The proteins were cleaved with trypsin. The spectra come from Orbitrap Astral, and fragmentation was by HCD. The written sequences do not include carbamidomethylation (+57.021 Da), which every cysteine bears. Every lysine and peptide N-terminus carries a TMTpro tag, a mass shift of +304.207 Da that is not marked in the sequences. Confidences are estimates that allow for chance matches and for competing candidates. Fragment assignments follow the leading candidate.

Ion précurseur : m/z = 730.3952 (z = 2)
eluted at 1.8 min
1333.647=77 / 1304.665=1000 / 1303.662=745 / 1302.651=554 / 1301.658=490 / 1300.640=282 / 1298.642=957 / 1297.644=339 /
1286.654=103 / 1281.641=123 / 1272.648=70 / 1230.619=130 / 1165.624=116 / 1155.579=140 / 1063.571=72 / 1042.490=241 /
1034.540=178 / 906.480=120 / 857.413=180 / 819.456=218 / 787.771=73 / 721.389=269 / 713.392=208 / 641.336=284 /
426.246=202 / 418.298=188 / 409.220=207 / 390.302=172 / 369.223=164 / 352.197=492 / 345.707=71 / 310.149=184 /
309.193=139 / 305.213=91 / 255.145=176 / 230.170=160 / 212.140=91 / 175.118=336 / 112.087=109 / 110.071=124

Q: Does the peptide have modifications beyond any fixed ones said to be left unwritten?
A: No modifications to list.

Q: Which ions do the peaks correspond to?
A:
  112.087 imm. R-NH3
  175.118 y1
  255.145 y2-NH3
  305.213 tag ion
  352.197 y3-NH3
  369.223 y3
  390.302 a1
  409.220 y4-NH3
  418.298 b1
  426.246 y4
  641.336 y6
  721.389 prec-H2O 2+
  819.456 b5
  857.413 y8
  906.480 b6
  1034.540 b7
  1042.490 y10

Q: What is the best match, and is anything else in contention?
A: LGQSESQGPPR, probability 0.99

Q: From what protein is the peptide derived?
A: 26S proteasome non-ATPase regulatory subunit 9 (PSMD9, O00233), residues 124 to 134.

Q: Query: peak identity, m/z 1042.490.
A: The peak at m/z 1042.490 belongs to y10, i.e. the last 10 residues (GQSESQGPPR), charge 1+.

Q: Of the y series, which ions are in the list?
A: y1, y3, y4, y6, y8 and y10.